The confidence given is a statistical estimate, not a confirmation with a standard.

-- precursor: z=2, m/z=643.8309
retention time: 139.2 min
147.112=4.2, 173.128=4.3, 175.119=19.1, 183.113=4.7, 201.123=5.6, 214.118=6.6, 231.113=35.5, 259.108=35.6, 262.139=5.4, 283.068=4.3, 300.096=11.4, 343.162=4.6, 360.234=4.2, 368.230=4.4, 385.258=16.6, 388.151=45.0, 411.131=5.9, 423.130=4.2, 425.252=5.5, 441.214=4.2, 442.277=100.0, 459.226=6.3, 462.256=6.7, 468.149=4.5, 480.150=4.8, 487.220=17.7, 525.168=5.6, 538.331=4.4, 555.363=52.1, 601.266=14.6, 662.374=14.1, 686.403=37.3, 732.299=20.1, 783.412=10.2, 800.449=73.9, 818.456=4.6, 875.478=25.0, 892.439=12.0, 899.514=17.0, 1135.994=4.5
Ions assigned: y1 175.119, y3 385.258, y4 442.277, y5 555.363, y6 686.403, y7 800.449, y8 899.514, b2 259.108, b3 388.151, b4 487.220, b5 601.266, b6 732.299, y3-NH3 368.230, y4-NH3 425.252, y5-NH3 538.331, a2 231.113, a4 459.226, int(VN) 214.118, int(EVN) 343.162
Proposed sequence: (pyro)-QFEVNMLGPLR [confident]
Mods: cyclisation to pyroglutamate on the N-terminus
Formula: C58H91N15O16S
Calculated monoisotopic mass: 1285.6489 Da
Precursor error: -1.3 ppm
Intensity explained: 77%
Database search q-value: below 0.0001
Source protein: Oxidoreductase (B9G79_09240, A0A1Z3N8F1)
Residues: 104-114
Organism: Bdellovibrio bacteriovorus
Residues whose order the peaks leave open: Q1-F2, P9-L10

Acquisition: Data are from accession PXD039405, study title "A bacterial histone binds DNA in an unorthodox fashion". Recorded for this sample: organism: Bdellovibrio bacteriovorus; material: cells; extract: whole cell extract; method: Q Exactive, HCD, 120 min gradient. For digestion, trypsin was used. The fragmentation method was HCD.